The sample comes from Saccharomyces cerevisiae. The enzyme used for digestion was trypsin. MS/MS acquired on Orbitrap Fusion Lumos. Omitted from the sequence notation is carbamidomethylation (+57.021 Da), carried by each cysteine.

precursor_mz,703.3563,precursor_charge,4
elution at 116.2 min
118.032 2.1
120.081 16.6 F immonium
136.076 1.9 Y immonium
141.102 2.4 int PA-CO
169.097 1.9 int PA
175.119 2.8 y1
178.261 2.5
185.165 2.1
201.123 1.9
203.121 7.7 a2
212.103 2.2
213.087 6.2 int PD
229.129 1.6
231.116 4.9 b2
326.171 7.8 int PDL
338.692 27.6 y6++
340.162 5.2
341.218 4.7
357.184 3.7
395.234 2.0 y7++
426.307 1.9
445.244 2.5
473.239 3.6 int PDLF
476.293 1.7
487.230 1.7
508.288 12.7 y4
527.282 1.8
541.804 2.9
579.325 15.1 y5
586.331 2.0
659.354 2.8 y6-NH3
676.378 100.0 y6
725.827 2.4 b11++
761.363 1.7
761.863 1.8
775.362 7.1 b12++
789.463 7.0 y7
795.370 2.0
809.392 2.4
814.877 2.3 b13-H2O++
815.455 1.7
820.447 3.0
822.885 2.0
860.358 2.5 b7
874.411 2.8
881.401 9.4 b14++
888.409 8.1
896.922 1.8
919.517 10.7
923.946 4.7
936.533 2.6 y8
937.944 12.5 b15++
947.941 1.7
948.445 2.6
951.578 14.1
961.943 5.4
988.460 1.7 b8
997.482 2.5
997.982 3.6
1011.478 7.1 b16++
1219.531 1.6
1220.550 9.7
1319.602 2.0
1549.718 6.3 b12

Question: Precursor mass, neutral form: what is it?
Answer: From (m/z − 1.00728) × 4 we get 2809.396 Da.

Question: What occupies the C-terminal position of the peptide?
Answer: R, that is, arginine.

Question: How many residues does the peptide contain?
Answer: Its length is 23 residues.

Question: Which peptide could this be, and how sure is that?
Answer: MVYDDVHKEWFVPDLFLPAGIYR - high